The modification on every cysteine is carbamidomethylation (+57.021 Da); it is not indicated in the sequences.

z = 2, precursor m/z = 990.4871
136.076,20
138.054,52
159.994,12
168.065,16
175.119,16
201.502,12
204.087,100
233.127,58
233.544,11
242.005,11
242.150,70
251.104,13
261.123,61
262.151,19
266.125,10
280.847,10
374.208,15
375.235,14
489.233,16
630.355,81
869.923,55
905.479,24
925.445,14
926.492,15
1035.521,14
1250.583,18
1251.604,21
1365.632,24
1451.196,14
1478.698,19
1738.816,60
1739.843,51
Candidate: IQPYIDSEEFQPSAISR (prob. 0.99)
Elemental formula: C88H134N22O30
Calculated monoisotopic mass: 1978.9636 Da
Precursor mass error: -2.0 ppm
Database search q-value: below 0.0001
From protein: AAA+ ATPase domain-containing protein (TRIADDRAFT_33038, B3SBZ0)
Position in protein: 2903-2919
Stretches of unproven order: I1-Q2, P3-Y4, S7-E9, F10-Q11, P12-A14
Matched peaks: {"136.076": "imm Y", "175.119": "y1+", "233.127": "internal PY-CO", "242.150": "b2+", "261.123": "internal PY", "262.151": "y2+", "374.208": "internal PYI", "375.235": "y3+", "489.233": "internal PYID", "630.355": "y6+", "869.923": "y15++", "905.479": "y8+", "925.445": "y16-NH3++", "1250.583": "y11+", "1365.632": "y12+", "1478.698": "y13+", "1738.816": "y15+"}

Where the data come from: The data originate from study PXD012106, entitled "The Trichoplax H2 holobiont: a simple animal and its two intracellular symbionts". The biological source of the sample is Trichoplax sp. H2. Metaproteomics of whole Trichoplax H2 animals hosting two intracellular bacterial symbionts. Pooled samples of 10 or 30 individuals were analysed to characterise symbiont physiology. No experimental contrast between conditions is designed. Sample conditions: material: whole animals. The proteins were cleaved with trypsin. Setup: Q Exactive, HCD.